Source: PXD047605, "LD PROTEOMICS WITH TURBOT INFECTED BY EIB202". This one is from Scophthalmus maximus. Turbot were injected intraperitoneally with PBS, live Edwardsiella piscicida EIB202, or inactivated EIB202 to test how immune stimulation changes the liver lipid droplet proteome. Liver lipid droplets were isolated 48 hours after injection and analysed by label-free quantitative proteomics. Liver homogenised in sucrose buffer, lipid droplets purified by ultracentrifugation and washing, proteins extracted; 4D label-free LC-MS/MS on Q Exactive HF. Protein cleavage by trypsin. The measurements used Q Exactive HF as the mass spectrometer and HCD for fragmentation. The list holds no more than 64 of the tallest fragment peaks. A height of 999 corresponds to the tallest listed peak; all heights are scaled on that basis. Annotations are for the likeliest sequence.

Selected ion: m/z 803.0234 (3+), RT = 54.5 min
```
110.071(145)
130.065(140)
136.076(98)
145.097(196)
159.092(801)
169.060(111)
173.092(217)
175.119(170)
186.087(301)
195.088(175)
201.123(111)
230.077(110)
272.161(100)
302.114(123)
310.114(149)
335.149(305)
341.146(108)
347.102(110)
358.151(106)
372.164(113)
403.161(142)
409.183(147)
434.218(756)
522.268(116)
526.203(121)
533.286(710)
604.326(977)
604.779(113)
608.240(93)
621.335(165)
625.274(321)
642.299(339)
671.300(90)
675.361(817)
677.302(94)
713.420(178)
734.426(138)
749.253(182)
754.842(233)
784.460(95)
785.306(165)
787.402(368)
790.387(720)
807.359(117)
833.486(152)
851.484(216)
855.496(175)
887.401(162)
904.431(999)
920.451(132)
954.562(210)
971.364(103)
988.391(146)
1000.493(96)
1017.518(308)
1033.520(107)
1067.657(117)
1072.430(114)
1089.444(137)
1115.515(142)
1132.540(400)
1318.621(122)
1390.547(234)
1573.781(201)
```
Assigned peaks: imm. W at 159.09 | b2-NH3 at 169.06 | y1 at 175.12 | b2 at 186.09 | internal-ND at 230.08 | internal-WD at 302.11 | y2 at 335.15 | internal-C(cam)GE at 347.10 | internal-WGN at 358.15 | b3 at 372.16 | internal-TWD at 403.16 | y3 at 434.22 | b5-NH3 at 526.20 | y4 at 533.29 | y5 at 604.33 | b6-NH3 at 625.27 | b6 at 642.30 | y6 at 675.36 | b7-NH3 at 785.31 | y7 at 790.39 | y8-NH3 at 887.40 | y8 at 904.43 | b9-NH3 at 971.36 | b9 at 988.39 | y9-NH3 at 1000.49 | y9 at 1017.52 | b10 at 1089.44 | y10-NH3 at 1115.52 | y10 at 1132.54 | y11 at 1318.62 | b12 at 1390.55
Best hit: GQWGNVC(cam)GETWDLNDAAVVC(cam)R
Assignment confidence: 99%
Formula: C101H151N31O34S2
Monoisotopic mass: 2406.0481 Da
Precursor mass error: +0.1 ppm
Intensity explained: 67%
Backbone bonds with an ion: 15 of 20
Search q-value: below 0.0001
Observed mass: 2406.048 Da
Likely also present: GHDVLVLVPENSLLIHDSASYK (3+), giving b2 at 195.09 | b3 at 310.11 | b4 at 409.18 | b5 at 522.27 | b6 at 621.34 | y7 at 807.36 | b8 at 833.49 | y8 at 920.45 | y14 at 1573.78